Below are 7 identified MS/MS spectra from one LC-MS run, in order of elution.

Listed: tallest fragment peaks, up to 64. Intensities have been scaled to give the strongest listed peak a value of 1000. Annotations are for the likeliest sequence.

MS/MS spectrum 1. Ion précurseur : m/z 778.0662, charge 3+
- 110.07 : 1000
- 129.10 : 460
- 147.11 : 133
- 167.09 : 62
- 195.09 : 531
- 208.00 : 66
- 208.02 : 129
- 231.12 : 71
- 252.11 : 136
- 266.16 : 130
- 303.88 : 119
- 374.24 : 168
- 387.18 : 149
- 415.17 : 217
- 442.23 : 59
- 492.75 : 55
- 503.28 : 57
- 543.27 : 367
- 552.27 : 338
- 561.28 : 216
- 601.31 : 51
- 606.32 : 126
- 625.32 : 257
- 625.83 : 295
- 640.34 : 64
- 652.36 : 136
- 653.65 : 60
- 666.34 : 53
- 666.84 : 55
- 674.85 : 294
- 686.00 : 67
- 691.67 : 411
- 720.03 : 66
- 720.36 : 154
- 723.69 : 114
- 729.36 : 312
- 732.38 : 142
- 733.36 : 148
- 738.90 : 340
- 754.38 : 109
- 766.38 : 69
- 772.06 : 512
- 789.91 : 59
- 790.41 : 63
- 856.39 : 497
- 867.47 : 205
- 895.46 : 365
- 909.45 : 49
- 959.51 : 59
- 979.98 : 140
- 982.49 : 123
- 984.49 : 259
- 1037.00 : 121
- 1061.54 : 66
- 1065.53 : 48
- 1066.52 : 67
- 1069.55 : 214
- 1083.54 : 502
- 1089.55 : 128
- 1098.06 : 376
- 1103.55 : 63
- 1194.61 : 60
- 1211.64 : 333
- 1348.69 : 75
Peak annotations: y1 = 147.11 | y3 = 374.24 | y4 = 503.28 | y5 = 640.34 | y6 = 754.38 | y7 = 867.47 | y8 = 982.49 | y9 = 1083.54 | y10 = 1211.64 | y10^2+ = 606.32 | y11 = 1348.69 | y11^2+ = 674.85 | y12^2+ = 738.90 | y15^2+ = 895.46 | y16^2+ = 959.51 | y18^2+ = 1069.55 | y19^2+ = 1098.06 | y19^3+ = 732.38 | b2 = 195.09 | b3 = 252.11 | b4 = 415.17 | b5 = 543.27 | b8 = 856.39 | b9 = 984.49 | b9^2+ = 492.75 | b10^2+ = 561.28 | b11^2+ = 625.32 | b13^2+ = 733.36 | b14^2+ = 789.91 | b17^2+ = 979.98 | b18^2+ = 1037.00 | y1-H2O = 129.10 | y9-H2O = 1065.53 | y9-NH3 = 1066.52 | y10-NH3 = 1194.61 | y11-NH3^2+ = 666.34 | y19-NH3^2+ = 1089.55 | b10-H2O = 1103.55 | b10-H2O^2+ = 552.27 | b12-H2O^2+ = 666.84 | a2 = 167.09 | a4 = 387.18 | prec-H2O^3+ = 772.06 | int KH = 266.16 | int KPTD = 442.23 | imm(H) = 110.07 | b11^2+ M+1 = 625.83 | b14^2+ M+1 = 790.41
Top candidate: HGGYKPTDKHKTDLNHENLK (prob. 99%)

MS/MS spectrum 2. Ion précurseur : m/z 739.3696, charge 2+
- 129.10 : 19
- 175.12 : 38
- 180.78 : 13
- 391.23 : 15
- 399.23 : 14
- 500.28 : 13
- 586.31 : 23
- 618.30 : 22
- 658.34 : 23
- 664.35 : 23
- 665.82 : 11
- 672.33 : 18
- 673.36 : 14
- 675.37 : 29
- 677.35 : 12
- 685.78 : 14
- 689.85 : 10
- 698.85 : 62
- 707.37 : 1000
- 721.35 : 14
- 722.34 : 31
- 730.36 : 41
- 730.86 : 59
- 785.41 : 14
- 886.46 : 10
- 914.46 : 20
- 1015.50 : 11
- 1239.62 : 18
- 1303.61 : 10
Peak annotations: y1 = 175.12 | y9^2+ = 618.30 | b3 = 399.23 | b6 = 785.41 | b7 = 914.46 | b10 = 1303.61 | y4-CH4SO = 500.28 | y8-CH4SO = 1015.50 | y9-CH4SO^2+ = 586.31 | b10-CH4SO = 1239.62 | a7 = 886.46 | prec-CH4SO^2+ = 707.37 | prec-H2O^2+ = 730.36 | prec-NH3^2+ = 730.86
Top candidate: IEREKEELM(ox)ER (prob. 90%)

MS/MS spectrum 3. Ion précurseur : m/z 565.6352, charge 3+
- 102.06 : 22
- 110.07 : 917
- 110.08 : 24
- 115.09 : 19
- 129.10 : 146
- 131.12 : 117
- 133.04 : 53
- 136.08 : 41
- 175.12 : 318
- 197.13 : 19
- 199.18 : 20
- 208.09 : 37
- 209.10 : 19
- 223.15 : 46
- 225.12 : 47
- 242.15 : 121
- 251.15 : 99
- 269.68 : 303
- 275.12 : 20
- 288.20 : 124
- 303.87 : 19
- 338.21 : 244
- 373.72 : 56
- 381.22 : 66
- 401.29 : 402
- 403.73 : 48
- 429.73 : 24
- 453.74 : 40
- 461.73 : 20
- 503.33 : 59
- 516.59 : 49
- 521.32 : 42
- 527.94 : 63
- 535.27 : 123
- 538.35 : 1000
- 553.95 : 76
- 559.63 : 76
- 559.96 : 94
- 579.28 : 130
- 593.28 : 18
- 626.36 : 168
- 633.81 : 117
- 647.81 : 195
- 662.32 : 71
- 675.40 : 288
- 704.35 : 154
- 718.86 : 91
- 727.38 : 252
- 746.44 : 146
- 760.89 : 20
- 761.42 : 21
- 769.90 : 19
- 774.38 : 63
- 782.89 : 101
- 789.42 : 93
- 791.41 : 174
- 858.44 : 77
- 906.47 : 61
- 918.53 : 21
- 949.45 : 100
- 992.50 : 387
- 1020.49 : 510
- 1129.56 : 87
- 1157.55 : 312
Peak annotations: y1 = 175.12 | y2 = 288.20 | y3 = 401.29 | y4 = 538.35 | y4^2+ = 269.68 | y5 = 675.40 | y5^2+ = 338.21 | y6 = 746.44 | y6^2+ = 373.72 | y7 = 906.47 | y7^2+ = 453.74 | y8^2+ = 535.27 | y11^2+ = 727.38 | y12^2+ = 791.41 | y12^3+ = 527.94 | b2 = 242.15 | b5 = 626.36 | b6 = 789.42 | b7 = 949.45 | b8 = 1020.49 | b9 = 1157.55 | b9^2+ = 579.28 | b10^2+ = 647.81 | b11^2+ = 704.35 | b12^2+ = 760.89 | y4-NH3 = 521.32 | y10-NH3^2+ = 662.32 | y11-NH3^2+ = 718.86 | y12-NH3^2+ = 782.89 | b2-NH3 = 225.12 | a8 = 992.50 | a9 = 1129.56 | prec-H2O^3+ = 559.63 | prec-NH3^3+ = 559.96 | int AH = 209.10 | int HL-CO = 223.15 | int HL = 251.15 | int HH = 275.12 | imm(H) = 110.07 | imm(C(cam)) = 133.04 | imm(Y) = 136.08
Top candidate: LQLRDYC(cam)AHHLIR (prob. 99%)

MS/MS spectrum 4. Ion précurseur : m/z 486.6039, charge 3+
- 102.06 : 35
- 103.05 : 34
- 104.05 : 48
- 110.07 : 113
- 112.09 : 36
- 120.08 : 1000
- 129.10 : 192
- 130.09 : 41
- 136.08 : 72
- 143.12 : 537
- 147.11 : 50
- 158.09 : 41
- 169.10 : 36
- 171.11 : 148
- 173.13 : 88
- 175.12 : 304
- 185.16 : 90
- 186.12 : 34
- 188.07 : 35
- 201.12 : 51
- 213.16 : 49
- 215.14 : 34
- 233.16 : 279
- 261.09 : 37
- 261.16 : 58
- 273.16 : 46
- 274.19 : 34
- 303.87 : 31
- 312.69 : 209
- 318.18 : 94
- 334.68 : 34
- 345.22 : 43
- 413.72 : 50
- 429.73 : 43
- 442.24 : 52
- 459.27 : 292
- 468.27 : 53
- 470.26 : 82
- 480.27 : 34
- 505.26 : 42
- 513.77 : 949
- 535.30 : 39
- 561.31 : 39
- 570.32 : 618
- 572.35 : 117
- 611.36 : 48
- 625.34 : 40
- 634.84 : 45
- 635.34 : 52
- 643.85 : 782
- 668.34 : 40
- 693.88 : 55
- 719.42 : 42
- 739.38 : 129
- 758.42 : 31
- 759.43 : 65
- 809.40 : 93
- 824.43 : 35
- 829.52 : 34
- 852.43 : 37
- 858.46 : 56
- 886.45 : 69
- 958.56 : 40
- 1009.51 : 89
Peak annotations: y1 = 175.12 | y3 = 345.22 | y4 = 459.27 | y5 = 572.35 | y6 = 719.42 | y13^2+ = 693.88 | b2 = 169.10 | b7 = 625.34 | b8 = 739.38 | b9 = 886.45 | y1-NH3 = 158.09 | y4-NH3 = 442.24 | a9 = 858.46 | imm(R-NH3) = 112.09 | imm(F) = 120.08
Top candidate: APSRGGVNFLNVAR (prob. 99%)

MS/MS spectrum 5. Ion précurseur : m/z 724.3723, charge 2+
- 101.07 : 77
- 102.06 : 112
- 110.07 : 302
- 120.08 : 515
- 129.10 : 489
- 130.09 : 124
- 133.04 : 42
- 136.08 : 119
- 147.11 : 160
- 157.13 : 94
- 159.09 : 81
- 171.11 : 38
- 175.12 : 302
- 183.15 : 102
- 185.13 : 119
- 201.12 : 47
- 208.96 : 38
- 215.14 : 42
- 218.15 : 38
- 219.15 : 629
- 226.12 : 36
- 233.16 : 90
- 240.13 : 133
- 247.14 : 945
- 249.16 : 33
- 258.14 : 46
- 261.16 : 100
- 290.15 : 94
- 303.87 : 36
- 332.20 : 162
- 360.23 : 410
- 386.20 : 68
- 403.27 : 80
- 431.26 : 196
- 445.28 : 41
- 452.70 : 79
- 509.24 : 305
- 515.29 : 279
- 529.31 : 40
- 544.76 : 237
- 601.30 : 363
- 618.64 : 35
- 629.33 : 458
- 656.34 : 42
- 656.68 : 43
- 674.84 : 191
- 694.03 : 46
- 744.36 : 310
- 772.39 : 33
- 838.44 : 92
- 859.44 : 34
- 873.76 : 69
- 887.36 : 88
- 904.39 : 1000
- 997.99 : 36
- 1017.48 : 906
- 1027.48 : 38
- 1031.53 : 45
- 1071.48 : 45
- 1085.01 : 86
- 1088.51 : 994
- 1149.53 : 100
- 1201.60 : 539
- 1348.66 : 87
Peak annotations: y1 = 175.12 | y2 = 290.15 | y4 = 515.29 | y5 = 629.33 | y6 = 744.36 | y7 = 904.39 | y7^2+ = 452.70 | y8 = 1017.48 | y8^2+ = 509.24 | y9 = 1088.51 | y9^2+ = 544.76 | y10 = 1201.60 | y10^2+ = 601.30 | y11 = 1348.66 | y11^2+ = 674.84 | b2 = 247.14 | b3 = 360.23 | b4 = 431.26 | y7-NH3 = 887.36 | y9-NH3 = 1071.48 | a2 = 219.15 | a4 = 403.27 | int LA-CO = 157.13 | int LA = 185.13 | int FL-CO = 233.16 | int FL = 261.16 | int FLA = 332.20 | int FLAL = 445.28 | imm(F) = 120.08 | imm(C(cam)) = 133.04
Top candidate: VFLALC(cam)DNPKDR (prob. 99%)

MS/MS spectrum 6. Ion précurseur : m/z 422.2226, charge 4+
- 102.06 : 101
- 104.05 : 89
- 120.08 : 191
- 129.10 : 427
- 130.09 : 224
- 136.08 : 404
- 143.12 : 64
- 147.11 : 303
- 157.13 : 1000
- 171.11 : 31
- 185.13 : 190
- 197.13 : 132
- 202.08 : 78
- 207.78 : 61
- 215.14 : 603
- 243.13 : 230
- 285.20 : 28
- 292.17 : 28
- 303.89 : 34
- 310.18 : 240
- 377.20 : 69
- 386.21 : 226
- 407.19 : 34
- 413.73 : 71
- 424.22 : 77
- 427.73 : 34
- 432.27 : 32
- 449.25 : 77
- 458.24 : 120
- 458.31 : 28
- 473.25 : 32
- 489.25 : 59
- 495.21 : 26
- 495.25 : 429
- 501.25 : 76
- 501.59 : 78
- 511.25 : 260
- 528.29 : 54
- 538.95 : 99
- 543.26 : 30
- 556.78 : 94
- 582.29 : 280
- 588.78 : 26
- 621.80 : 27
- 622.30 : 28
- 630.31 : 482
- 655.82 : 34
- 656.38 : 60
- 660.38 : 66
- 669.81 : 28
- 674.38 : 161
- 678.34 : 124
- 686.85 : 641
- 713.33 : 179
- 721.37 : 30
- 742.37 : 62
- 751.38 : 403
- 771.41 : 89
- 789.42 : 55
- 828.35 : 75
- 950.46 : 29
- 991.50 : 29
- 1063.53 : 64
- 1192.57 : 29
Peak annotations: y1 = 147.11 | y2 = 310.18 | y3 = 424.22 | y4 = 511.25 | y5 = 582.29 | y6 = 713.33 | y7 = 828.35 | y9^2+ = 556.78 | y10^2+ = 630.31 | y11^2+ = 686.85 | y11^3+ = 458.24 | y12^2+ = 751.38 | y12^3+ = 501.25 | y13^3+ = 538.95 | b2 = 185.13 | y1-H2O = 129.10 | y1-NH3 = 130.09 | y2-H2O = 292.17 | y3-NH3 = 407.19 | y10-NH3^2+ = 621.80 | y11-NH3^2+ = 678.34 | y12-H2O^2+ = 742.37 | a2 = 157.13 | int SN = 202.08 | int LE-CO = 215.14 | int LE = 243.13 | int RK = 285.20 | int FRK = 432.27 | imm(E) = 102.06 | imm(M) = 104.05 | imm(F) = 120.08 | imm(Y) = 136.08 | y12^3+ M+1 = 501.59 | y10-NH3^2+ M+1 = 622.30
Top candidate: ALELFRKDMASNYK (prob. 99%)

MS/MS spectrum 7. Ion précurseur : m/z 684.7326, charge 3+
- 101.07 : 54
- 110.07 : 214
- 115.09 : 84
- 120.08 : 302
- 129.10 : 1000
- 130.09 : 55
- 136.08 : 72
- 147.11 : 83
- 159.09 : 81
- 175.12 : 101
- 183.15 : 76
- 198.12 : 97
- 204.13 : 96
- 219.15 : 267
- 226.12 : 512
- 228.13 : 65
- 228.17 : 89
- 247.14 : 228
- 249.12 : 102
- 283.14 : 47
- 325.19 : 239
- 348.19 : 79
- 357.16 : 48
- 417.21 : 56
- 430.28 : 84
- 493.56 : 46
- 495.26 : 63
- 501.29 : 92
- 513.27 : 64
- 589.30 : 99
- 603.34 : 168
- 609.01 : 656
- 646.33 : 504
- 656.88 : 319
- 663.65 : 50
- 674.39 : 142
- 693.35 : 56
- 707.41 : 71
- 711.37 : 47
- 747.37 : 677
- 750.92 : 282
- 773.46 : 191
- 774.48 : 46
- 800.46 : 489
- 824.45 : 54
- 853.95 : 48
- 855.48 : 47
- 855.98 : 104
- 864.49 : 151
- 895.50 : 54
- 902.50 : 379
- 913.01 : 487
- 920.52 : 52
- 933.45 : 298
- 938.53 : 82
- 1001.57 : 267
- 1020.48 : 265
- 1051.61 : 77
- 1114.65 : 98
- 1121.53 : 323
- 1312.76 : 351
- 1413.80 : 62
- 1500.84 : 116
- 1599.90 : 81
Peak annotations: y1 = 147.11 | y2 = 204.13 | y6 = 674.39 | y7 = 773.46 | y8 = 902.50 | y9 = 1001.57 | y9^2+ = 501.29 | y10 = 1114.65 | y12 = 1312.76 | y12^2+ = 656.88 | y13 = 1413.80 | y13^2+ = 707.41 | y14 = 1500.84 | y14^2+ = 750.92 | y15 = 1599.90 | y15^2+ = 800.46 | y16^2+ = 864.49 | y17^2+ = 913.01 | y17^3+ = 609.01 | b2 = 228.17 | b9 = 938.53 | b10 = 1051.61 | y1-H2O = 129.10 | y1-NH3 = 130.09 | y16-H2O^2+ = 855.48 | y16-NH3^2+ = 855.98 | b9-H2O = 920.52 | int VPQ = 325.19 | int PQVST = 513.27 | imm(Q) = 101.07
Top candidate: KVPQVSTPTLVEVSRNLGK (prob. 99%)
Probable second peptide in the scan: VFTSWTGGGAAASR, charge 2, m/z 684.34; its peaks: y1 = 175.12 | b2 = 247.14 | b3 = 348.19 | y7 = 589.30 | y8 = 646.33 | y9 = 747.37 | y10 = 933.45 | y11 = 1020.48 | y12 = 1121.53

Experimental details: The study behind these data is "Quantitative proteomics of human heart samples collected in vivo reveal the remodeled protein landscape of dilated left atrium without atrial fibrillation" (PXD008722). Organism of origin: Homo sapiens. The protease used was trypsin. Which instrument and fragmentation? Q Exactive and HCD.